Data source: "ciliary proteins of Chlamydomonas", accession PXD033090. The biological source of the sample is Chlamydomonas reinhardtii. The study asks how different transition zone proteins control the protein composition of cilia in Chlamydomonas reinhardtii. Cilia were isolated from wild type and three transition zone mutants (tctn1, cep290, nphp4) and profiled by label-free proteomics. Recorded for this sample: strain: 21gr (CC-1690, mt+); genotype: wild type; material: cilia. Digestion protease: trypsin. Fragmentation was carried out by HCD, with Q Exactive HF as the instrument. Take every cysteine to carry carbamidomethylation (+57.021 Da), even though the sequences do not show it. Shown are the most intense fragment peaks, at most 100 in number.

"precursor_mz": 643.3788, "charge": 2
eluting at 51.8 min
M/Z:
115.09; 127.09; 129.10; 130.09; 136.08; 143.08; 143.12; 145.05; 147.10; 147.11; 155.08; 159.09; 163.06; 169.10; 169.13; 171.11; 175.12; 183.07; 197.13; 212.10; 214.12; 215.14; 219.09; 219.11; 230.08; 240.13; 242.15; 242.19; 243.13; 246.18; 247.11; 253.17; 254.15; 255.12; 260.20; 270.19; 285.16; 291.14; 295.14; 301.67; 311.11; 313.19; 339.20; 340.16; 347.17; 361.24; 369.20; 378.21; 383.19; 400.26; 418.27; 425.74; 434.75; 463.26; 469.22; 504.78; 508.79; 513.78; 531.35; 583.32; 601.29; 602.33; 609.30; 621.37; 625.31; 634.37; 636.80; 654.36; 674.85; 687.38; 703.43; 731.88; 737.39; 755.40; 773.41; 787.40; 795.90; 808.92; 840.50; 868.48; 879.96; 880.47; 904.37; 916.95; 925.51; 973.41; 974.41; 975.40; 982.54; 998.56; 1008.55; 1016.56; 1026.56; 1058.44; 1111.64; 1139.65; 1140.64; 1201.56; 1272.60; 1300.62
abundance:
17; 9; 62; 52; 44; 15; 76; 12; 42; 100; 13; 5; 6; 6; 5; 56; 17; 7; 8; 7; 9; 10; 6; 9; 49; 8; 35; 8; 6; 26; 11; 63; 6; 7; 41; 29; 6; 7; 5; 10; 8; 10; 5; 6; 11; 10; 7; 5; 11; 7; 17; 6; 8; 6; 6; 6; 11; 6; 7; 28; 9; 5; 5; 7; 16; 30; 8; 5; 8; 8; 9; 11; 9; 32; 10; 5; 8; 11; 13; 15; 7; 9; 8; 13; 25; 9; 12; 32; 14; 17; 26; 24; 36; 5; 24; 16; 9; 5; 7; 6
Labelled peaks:
* 147.11 = y_1 +K
* 260.20 = y_2 +L
* 361.24 = y_3 +T
* 418.27 = y_4 +G
* 531.35 = y_5 +L
* 703.43 = y_7 +AT
* 1016.56 = y_10 +PTD
* 508.79 = y_10^2
* 270.19 = b_2 +LR
* 583.32 = b_5 +PTD
* 654.36 = b_6 +A
* 755.40 = b_7 +T
* 378.21 = b_7^2
* 868.48 = b_8 +L
* 434.75 = b_8^2
* 925.51 = b_9 +G
* 463.26 = b_9^2
* 1026.56 = b_10 +T
* 513.78 = b_10^2
* 1139.65 = b_11 +L
* 129.10 = y_1-H2O
* 130.09 = y_1-NH3
* 242.19 = y_2-H2O
* 400.26 = y_4-H2O
* 998.56 = y_10-H2O
* 253.17 = b_2-NH3
* 737.39 = b_7-H2O
* 369.20 = b_7-H2O^2
* 425.74 = b_8-H2O^2
* 1008.55 = b_10-H2O
* 504.78 = b_10-H2O^2
* 840.50 = a_8
* 1111.64 = a_11
* 634.37 = prec-H2O^2
* 143.12 = int. LG-CO
* 171.11 = int. LG
* 197.13 = int. TL-H2O
* 215.14 = int. TL
Top hit: LRPTDATLGTLK
Confidence: firm, 99%
Elemental formula: C56H100N16O18; Calculated mass: 1284.7402 Da; Backbone bonds with an ion: 8 of 11; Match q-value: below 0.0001; Order taken from the database: L1-R2, P3-D5